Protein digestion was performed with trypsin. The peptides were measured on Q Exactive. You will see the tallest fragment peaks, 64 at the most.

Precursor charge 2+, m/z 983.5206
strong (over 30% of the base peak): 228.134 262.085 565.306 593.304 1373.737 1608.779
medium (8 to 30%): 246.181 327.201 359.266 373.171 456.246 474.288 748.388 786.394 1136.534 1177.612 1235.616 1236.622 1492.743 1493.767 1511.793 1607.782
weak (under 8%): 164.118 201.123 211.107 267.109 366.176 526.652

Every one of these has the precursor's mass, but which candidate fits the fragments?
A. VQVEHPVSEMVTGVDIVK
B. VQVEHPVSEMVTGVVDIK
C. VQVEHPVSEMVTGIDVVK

Selected: A, VQVEHPVSEMVTGVDIVK. Totals of matched b and y ions: 13 for A, 10 for B and 9 for C.

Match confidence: 0.99
Peak assignments: 246.181 [y2 +VK] | 359.266 [y3 +I] | 474.288 [y4 +D] | 1177.612 [y11] | 1373.737 [y13 +PV] | 228.134 [b2 +VQ] | 327.201 [b3 +V] | 456.246 [b4 +E] | 593.304 [b5 +H] | 1136.534 [b10] | 1235.616 [b11 +V] | 1492.743 [b14 +TGV] | 1607.782 [b15 +D] | 1493.767 [y14-NH3] | 211.107 [b2-NH3] | 565.306 [a5] | 201.123 [internal-VT] | 267.109 [internal-EH] | 366.176 [internal-VEH] | 373.171 [internal-TGVD] | 1236.622 [b11 isotope] | 1608.779 [b15 isotope]